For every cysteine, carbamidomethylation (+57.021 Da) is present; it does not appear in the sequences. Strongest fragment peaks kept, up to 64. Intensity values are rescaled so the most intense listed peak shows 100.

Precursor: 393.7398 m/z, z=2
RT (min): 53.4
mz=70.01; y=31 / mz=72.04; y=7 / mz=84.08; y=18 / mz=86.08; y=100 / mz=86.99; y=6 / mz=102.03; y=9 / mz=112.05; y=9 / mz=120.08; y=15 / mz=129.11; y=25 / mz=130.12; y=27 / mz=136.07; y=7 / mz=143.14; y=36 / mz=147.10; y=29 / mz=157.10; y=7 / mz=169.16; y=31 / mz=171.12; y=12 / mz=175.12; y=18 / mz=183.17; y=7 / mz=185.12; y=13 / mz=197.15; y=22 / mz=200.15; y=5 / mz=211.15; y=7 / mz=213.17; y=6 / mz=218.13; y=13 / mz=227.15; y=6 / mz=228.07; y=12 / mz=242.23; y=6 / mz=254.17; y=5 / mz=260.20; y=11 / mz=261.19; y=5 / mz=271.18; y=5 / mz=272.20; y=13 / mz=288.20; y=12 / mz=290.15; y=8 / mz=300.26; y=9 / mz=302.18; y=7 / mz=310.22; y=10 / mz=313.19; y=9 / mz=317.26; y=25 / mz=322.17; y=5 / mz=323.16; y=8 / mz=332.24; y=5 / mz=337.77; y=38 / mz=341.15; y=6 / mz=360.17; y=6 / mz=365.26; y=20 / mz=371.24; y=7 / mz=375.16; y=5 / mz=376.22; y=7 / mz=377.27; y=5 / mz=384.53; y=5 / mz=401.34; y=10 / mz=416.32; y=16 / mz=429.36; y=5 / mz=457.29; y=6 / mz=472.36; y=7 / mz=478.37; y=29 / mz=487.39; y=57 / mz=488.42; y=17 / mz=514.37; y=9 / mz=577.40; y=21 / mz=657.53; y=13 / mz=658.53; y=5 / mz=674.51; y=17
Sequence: [Acetyl]-SGIAVGLK
Conf.: 99%
Not ruled out: nothing close
Modified residues: acetylation on the N-terminus | Chemical formula: C35H63N9O11 | Theoretical neutral mass: 785.4647 Da | Intensity explained: 43% | Cleavages seen: 6 of 7 | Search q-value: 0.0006 | Source protein: 60S ribosomal protein L36 (RPL36, A0A125YHS3) | Protein positions: 2-9 | Taxon: Toxoplasma gondii | Neutral mass: 785.465 Da
Fragment assignments: {"147.10": "y1", "260.20": "y2", "317.26": "y3", "416.32": "y4", "487.39": "y5", "657.53": "y7", "130.12": "b1", "371.24": "b4", "129.11": "y1-H2O", "242.23": "y2-H2O", "169.16": "b2-H2O", "102.03": "a1", "272.20": "a3", "300.26": "b3 or y3-NH3", "72.04": "V immonium", "86.08": "L/I immonium", "488.42": "y5 13C", "658.53": "y7 13C"}

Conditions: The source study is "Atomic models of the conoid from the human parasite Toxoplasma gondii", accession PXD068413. Species sampled: Toxoplasma gondii. Proteolysis was carried out with trypsin. Tandem mass spectra were obtained on Orbitrap Eclipse. Fragment m/z values are accurate only to about 0.5.